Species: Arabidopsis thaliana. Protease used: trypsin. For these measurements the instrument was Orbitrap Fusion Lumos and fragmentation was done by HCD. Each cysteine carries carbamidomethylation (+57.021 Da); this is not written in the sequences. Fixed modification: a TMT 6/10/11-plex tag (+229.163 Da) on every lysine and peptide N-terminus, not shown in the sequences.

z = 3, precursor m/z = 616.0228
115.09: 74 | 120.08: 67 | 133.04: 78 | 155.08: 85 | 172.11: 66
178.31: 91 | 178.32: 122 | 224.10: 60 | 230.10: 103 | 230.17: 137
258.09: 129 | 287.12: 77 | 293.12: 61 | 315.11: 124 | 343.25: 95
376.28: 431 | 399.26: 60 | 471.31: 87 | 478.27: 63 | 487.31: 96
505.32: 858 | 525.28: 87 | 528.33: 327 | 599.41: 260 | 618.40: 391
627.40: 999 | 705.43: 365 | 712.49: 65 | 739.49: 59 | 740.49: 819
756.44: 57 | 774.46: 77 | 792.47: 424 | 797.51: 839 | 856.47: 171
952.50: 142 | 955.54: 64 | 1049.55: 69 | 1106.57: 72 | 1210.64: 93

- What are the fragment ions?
  y1+ = 376.28, y2+ = 505.32, y3+ = 618.40, y4+ = 705.43, y5+ = 792.47, y6+ = 952.50, y7+ = 1049.55, y7++ = 525.28, y8+ = 1106.57, b1+ = 343.25, b2+ = 471.31, b3+ = 528.33, b4+ = 627.40, b5+ = 740.49, b6+ = 797.51, y2-H2O+ = 487.31, y5-H2O+ = 774.46, b10-H2O+ = 1210.64, a4+ = 599.41, a5+ = 712.49, int(GP) = 155.08, int(PC-CO) = 230.10, int(PC) = 258.09, int(GPC) = 315.11, C(cam) immonium = 133.04, whole tag = 230.17

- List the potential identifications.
  1) IQGVIGPCSSLEK (0.99)

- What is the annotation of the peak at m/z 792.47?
  The peak at m/z 792.47 comes from y5+, that is, the last 5 residues (SSLEK), charge 1+.

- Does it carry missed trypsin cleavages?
  The peptide contains none.

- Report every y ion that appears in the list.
  y1, y2, y3, y4, y5, y6, y7 and y8.